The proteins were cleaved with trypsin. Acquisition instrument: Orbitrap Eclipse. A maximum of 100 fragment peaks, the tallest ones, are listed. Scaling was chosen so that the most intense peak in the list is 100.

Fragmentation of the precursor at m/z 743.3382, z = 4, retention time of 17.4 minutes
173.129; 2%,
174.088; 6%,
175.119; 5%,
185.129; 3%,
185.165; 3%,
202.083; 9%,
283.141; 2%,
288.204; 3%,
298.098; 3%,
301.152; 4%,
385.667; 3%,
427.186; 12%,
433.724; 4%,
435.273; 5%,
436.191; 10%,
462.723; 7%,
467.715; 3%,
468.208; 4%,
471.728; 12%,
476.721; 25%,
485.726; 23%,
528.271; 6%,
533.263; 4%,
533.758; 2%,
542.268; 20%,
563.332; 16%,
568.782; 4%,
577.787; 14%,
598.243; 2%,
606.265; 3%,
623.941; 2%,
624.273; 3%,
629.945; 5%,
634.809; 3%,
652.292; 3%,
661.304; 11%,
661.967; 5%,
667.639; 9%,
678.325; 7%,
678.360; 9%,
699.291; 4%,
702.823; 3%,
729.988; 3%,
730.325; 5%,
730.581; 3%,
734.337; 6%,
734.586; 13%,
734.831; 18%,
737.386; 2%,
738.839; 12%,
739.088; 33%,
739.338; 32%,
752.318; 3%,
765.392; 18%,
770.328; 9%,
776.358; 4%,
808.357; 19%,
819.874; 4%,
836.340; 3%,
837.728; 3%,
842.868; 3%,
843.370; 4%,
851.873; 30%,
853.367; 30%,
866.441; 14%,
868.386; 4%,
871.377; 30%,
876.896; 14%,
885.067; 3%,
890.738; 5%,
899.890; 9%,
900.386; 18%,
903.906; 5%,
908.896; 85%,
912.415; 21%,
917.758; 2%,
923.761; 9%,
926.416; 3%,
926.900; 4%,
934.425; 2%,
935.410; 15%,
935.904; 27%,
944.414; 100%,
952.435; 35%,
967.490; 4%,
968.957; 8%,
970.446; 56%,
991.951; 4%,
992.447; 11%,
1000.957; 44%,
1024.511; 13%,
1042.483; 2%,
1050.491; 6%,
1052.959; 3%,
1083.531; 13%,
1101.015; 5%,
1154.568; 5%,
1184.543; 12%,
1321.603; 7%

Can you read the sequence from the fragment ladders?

The neutral mass of the precursor (m/z 743.3382, 4+) is 2969.324 Da.

y ions, from the C-terminus, starting at water plus a proton (19.018):
y1 175.119: +156.101 = R
y2 288.204: +113.085 = L/I
y3 435.273: +147.069 = F
y4 563.332: +128.059 = Q
y5 678.360: +115.028 = D
y6 765.392: +87.032 = S
y7 866.441: +101.049 = T
y8 967.490: +101.049 = T
y9 1024.511: +57.021 = G
y10 1184.543: +160.032 = C(+57.02)
y11 1321.603: +137.060 = H
Intact peptide (MH+) less the final y ion: 1648.73 = an unresolved gap

b ladder, starting at 1.007 for a proton, read from the N-terminus:
b2 202.083: +201.076 = a mass that would fit N + S
b3 301.152: +99.069 = V
b5 598.243: +297.091 = a mass that would fit C(+57.02) + H
b6 699.291: +101.048 = T
b7 770.328: +71.037 = A
b8 871.377: +101.049 = T
b9 970.446: +99.069 = V
b10 1083.531: +113.085 = L/I
b11 1154.568: +71.037 = A

Given the precursor mass, the b ion at 1154.568 and the y ion at 1321.603 break bonds that are 495.17 apart: an unresolved gap

Sequence with mass gaps: <gap 201.076>V<gap 297.091>TATVLA<gap 495.17>HC[+57.0215]GTTSDQFLR. Each L may be isoleucine.

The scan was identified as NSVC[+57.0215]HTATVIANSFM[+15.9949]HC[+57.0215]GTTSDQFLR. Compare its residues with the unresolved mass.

The gap of 201.076 is NS, calculated 201.075.
The gap of 297.091 is C[+57.0215]H, calculated 297.090.
The gap of 495.17 is NSFM[+15.9949], calculated 495.179.
The peptide's calculated mass is 2969.322 Da.

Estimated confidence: firm, 99%
Fragment assignments:
y1 175.119
y2 288.204
y3 435.273
y4 563.332
y5 678.360
y6 765.392
y7 866.441
y7++ 433.724
y8 967.490
y9 1024.511
y10 1184.543
y11 1321.603
y11++ 661.304
y13++ 808.357
y14++ 851.873
y15++ 908.896
y15+++ 606.265
y16++ 944.414
y16+++ 629.945
y17++ 1000.957
y17+++ 667.639
y18++ 1050.491
y19++ 1101.015
y23+++ 890.738
y24+++ 923.761
b2 202.083
b3 301.152
b5 598.243
b6 699.291
b7 770.328
b7++ 385.667
b8 871.377
b8++ 436.191
b9 970.446
b9++ 485.726
b10 1083.531
b10++ 542.268
b11 1154.568
b11++ 577.787
b12++ 634.809
b13++ 678.325
b19++ 1052.959
y11-H2O++ 652.292
y13-CH4SO++ 776.358
y14-CH4SO++ 819.874
y14-H2O++ 842.868
y15-CH4SO++ 876.896
y15-H2O++ 899.890
y15-NH3++ 900.386
y16-CH4SO++ 912.415
y16-H2O++ 935.410
y16-NH3++ 935.904
y17-CH4SO++ 968.957
y17-H2O++ 991.951
y17-NH3++ 992.447
b3-H2O 283.141
b7-H2O 752.318
b8-H2O 853.367
b8-H2O++ 427.186
b9-H2O 952.435
b9-H2O++ 476.721
b10-H2O++ 533.263
b10-NH3++ 533.758
b11-H2O++ 568.782
a2 174.088
parent-H2O++++ 738.839
parent-NH3++++ 739.088
int. IA 185.129
int. C[+57.0215]H 298.098
parent-NH3++++ M+1 739.338
y14-H2O++ M+1 843.370